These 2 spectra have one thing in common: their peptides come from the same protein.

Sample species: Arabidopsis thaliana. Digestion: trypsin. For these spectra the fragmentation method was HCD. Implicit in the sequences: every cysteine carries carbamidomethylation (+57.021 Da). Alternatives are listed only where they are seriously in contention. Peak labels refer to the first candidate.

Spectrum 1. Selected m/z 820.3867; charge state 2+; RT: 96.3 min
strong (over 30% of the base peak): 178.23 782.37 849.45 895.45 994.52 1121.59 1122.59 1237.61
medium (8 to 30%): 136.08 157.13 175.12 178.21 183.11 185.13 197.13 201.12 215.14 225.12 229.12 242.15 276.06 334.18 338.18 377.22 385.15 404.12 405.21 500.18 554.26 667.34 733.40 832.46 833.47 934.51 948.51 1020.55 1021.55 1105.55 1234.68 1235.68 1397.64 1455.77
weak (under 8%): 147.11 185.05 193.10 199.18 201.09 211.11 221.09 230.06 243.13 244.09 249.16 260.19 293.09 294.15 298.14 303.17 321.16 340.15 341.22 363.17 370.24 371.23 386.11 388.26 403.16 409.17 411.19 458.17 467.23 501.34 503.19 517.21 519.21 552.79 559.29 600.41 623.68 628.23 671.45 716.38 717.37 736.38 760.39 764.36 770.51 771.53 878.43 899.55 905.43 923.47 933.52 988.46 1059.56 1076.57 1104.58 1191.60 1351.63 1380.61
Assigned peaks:
175.12	y1 +R
338.18	y2 +Y
467.23	y3 +E
554.26	y4 +S
667.34	y5 +L
782.37	y6 +S(fo)
895.45	y7 +L
994.52	y8 +V
1237.61	y10 +DQ
1397.64	y11 +C
243.13	b2 +EL
403.16	b3 +C
321.16	y2-NH3
764.36	y6-H2O
878.43	y7-NH3
1105.55	y9-NH3
552.79	y9-H2O²⁺
1380.61	y11-NH3
225.12	b2-H2O
385.15	b3-H2O
500.18	b4-H2O
628.23	b5-H2O
215.14	a2
341.22	internal QVL
404.12	internal CDQ
503.19	internal CDQV
517.21	internal LCDQ
136.08	imm(Y)
Peptide call: ELCDQVLS(fo)LSEYR (confidence 90%)

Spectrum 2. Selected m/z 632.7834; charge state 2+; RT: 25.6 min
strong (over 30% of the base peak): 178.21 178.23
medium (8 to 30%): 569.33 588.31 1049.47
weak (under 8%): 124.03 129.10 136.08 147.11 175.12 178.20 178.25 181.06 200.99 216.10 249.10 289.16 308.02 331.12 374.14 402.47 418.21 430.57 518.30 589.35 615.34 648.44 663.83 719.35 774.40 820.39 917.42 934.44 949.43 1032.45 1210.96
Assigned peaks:
175.12	y1 +R
289.16	y2 +N
418.21	y3 +E
588.31	y5 +GL
719.35	y6 +M
820.39	y7 +T
934.44	y8 +N
1049.47	y9 +D
216.10	b2 +SQ
331.12	b3 +D
917.42	y8-NH3
1032.45	y9-NH3
Peptide call: SQDNTMGLENR (confidence 99%)

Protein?
Probable nucleolar protein 5-2 (NOP5-2, Q9MAB3).

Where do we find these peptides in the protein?
ELCDQVLSLSEYR (255-267), SQDNTMGLENR (377-387).

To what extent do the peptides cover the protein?
Coverage = 24/533 residues = 5%.